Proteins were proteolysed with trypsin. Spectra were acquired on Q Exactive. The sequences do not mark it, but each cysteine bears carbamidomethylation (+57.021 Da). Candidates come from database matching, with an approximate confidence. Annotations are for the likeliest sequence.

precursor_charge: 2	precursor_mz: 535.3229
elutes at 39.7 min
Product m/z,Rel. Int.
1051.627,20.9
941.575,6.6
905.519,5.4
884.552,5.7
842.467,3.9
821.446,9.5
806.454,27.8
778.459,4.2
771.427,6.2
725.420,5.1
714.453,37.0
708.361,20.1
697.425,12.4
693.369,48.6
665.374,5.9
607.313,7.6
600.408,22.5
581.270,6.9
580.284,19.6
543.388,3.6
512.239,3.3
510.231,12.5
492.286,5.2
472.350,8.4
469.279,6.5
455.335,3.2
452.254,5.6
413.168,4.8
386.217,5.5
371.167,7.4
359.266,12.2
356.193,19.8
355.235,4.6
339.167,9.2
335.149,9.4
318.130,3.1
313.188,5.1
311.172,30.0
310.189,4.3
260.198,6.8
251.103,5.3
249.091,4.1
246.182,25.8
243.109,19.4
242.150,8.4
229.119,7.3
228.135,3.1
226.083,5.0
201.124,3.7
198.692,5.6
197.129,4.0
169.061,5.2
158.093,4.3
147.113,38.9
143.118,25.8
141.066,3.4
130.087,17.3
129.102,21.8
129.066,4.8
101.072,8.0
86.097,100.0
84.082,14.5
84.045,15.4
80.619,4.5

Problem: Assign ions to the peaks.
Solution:
86.097  immonium L/I
693.369  b8-H2O
147.113  y1
714.453  y7
806.454  b9-H2O
246.182  y2
600.408  y6
129.102  y1-H2O
356.193  b4
580.284  b7-H2O
243.109  b3
130.087  y1-NH3
84.045  immonium Q-NH3
84.082  immonium K-NH3
510.231  b6-NH3
697.425  y7-NH3
359.266  y3
339.167  b4-NH3
242.150  int. GAL
472.350  y4
101.072  a1
581.270  b7-NH3
941.575  y10
884.552  y9
905.519  b10-H2O
169.061  b2-NH3
226.083  b3-NH3
129.066  int. GA
355.235  int. GALI
158.093  a2
543.388  y5
228.135  int. IN

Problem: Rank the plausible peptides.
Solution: QGGINGALIVK (prob. 0.99)
Likely interfering peptide: M[Oxidation]TITDTMLK (2+, m/z 535.27): b2 249.091, y2 260.198, y4 492.286, y5 607.313, y6 708.361, y7 821.446